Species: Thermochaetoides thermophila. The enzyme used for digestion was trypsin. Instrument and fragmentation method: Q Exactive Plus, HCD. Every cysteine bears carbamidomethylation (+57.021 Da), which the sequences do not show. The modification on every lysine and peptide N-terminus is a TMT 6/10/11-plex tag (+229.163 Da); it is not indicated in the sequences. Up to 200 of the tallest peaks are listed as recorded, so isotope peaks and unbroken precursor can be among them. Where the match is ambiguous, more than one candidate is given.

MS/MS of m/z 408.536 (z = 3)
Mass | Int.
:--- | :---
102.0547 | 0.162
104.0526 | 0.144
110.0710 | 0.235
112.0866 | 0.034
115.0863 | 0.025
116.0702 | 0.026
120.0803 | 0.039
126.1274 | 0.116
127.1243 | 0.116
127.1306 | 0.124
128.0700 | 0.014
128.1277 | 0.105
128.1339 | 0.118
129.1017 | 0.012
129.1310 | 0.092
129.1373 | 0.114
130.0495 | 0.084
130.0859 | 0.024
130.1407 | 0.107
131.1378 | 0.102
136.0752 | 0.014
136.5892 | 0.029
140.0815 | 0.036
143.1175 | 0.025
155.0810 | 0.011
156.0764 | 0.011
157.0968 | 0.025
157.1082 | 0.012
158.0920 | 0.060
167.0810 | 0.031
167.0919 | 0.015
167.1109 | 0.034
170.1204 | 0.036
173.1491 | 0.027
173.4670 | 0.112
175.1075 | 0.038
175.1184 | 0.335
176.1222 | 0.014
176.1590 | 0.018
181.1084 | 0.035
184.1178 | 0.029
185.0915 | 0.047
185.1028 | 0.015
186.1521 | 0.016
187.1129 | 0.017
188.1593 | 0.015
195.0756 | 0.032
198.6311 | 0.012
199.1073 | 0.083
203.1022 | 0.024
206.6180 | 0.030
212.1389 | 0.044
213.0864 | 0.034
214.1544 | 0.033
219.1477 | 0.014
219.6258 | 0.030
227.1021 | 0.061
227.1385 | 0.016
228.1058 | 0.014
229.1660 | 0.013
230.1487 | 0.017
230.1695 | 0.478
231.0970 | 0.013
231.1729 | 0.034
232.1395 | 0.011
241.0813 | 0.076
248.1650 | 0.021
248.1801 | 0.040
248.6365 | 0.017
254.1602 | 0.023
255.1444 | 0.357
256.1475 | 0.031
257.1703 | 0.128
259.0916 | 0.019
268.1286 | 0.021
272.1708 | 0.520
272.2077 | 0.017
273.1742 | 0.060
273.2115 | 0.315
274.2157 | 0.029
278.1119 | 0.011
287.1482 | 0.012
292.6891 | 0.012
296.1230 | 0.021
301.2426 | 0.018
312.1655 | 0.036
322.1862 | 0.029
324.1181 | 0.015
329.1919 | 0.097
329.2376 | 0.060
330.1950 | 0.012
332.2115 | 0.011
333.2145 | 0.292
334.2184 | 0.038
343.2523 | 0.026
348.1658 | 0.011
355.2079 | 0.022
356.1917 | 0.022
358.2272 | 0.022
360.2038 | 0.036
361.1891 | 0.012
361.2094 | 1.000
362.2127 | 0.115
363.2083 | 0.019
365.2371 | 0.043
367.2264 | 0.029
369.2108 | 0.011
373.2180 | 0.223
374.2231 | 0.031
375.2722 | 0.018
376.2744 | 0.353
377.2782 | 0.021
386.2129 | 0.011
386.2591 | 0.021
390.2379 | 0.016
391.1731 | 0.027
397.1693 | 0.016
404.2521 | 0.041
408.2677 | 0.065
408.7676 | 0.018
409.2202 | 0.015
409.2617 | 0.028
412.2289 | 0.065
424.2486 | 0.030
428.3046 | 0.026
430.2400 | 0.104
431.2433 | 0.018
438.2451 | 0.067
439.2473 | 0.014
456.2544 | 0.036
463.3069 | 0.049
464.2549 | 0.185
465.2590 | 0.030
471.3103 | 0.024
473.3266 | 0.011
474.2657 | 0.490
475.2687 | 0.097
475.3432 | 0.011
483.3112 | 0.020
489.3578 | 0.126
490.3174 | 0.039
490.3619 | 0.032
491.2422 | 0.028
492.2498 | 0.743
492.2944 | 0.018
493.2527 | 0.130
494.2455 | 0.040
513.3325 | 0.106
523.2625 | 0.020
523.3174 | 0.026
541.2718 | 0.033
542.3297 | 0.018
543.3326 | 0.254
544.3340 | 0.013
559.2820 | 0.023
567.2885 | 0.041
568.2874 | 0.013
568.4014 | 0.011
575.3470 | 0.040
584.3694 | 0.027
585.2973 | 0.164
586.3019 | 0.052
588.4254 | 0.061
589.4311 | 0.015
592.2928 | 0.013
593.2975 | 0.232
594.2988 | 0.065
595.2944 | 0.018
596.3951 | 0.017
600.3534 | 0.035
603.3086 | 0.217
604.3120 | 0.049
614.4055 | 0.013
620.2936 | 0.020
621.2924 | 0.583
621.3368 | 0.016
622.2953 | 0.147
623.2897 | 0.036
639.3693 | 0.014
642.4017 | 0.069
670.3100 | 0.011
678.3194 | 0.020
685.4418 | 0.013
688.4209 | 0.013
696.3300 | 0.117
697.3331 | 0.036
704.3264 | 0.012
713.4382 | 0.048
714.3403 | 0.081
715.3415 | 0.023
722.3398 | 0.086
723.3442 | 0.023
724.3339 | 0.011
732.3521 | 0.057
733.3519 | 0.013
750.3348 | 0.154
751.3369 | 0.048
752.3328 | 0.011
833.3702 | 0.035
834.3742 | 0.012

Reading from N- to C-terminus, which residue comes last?
Arginine, R.

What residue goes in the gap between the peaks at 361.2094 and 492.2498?
Between the peaks lies a gap of 131.0404, matching methionine (M), for which the residue mass is 131.0405.

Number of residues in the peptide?
8 residues.

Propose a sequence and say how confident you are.
MMEETTPR
Match confidence: near certain, 99%

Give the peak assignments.
y1 +R = 175.1184, y2 +P = 272.1708, y2 2+ = 136.5892, y3 +T = 373.2180, y3 2+ = 187.1129, y4 +T = 474.2657, y5 +E = 603.3086, y6 +E = 732.3521, b1 +M = 361.2094, b2 +M = 492.2498, b3 +E = 621.2924, b4 +E = 750.3348, y1-H2O = 157.1082, y1-NH3 = 158.0920, y2-H2O = 254.1602, y2-NH3 = 255.1444, y3-H2O = 355.2079, y3-NH3 = 356.1917, y4-H2O = 456.2544, y5-H2O = 585.2973, y6-H2O = 714.3403, b5-H2O = 833.3702, a1 = 333.2145, a2 = 464.2549, a3 = 593.2975, a4 = 722.3398, internal TT-CO = 175.1075, internal TT-H2O = 185.0915, internal TP = 199.1073, internal TT = 203.1022, internal ET-H2O = 213.0864, internal ET = 231.0970, internal EE-H2O = 241.0813, internal EE = 259.0916, immonium E = 102.0547, immonium M = 104.0526, immonium R-NH3 = 112.0866, intact tag = 230.1695, tag reporter = 126.1274, tag reporter = 127.1243, tag reporter = 127.1306, tag reporter = 128.1277, tag reporter = 128.1339, tag reporter = 129.1310, tag reporter = 129.1373, tag reporter = 130.1407, tag reporter = 131.1378, y1 isotope = 176.1222, intact tag isotope = 231.1729, y2-NH3 isotope = 256.1475, y2 isotope = 273.1742, a1 isotope = 334.2184, b1 isotope = 362.2127, y3 isotope = 374.2231, a2 isotope = 465.2590, y4 isotope = 475.2687, b2 isotope = 493.2527, y5-H2O isotope = 586.3019, a3 isotope = 594.2988, y5 isotope = 604.3120, b3 isotope = 622.2953, y6-H2O isotope = 715.3415, a4 isotope = 723.3442, y6 isotope = 733.3519, b4 isotope = 751.3369, b5-H2O isotope = 834.3742

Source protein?
Putative transporter protein (CTHT_0019260, G0S312, Chaetomium thermophilum), residues 641 to 648.

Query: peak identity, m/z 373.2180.
Peak m/z 373.2180 -> y3: the last 3 residues (TPR), charge 1+.

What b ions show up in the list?
b1, b2, b3 and b4.

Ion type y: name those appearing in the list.
y1, y2, y3, y4, y5 and y6.